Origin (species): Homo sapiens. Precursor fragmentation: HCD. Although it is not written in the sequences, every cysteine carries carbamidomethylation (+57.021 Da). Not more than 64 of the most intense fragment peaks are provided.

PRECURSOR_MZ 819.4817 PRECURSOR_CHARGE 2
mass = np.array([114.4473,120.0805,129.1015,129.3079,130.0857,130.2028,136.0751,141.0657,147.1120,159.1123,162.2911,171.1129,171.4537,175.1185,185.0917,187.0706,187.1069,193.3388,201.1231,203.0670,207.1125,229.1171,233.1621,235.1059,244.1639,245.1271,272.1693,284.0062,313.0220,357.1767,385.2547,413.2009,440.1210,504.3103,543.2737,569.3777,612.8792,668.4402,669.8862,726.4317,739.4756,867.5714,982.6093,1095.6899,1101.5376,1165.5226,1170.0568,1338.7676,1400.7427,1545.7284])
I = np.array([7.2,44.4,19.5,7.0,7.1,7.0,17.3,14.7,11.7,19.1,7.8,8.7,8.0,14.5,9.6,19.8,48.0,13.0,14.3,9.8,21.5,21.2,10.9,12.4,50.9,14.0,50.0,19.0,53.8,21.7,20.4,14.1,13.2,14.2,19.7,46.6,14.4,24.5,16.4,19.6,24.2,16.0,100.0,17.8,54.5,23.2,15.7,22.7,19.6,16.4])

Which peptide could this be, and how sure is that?
* SVIDQIDKAVAIIPR [near certain]

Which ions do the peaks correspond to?
159.1123 is a2; 171.1129 is AV internal; 175.1185 is y1; 187.1069 is b2; 201.1231 is ID-CO internal; 229.1171 is ID internal; 272.1693 is y2; 357.1767 is IDQ internal; 385.2547 is y3; 543.2737 is b5; 569.3777 is y5; 668.4402 is y6; 669.8862 is y12++; 726.4317 is y13++; 739.4756 is y7; 867.5714 is y8; 982.6093 is y9; 1095.6899 is y10; 1338.7676 is y12

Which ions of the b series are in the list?
b2 and b5.

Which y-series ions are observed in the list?
y1, y2, y3, y5, y6, y7, y8, y9, y10, y12 and y13.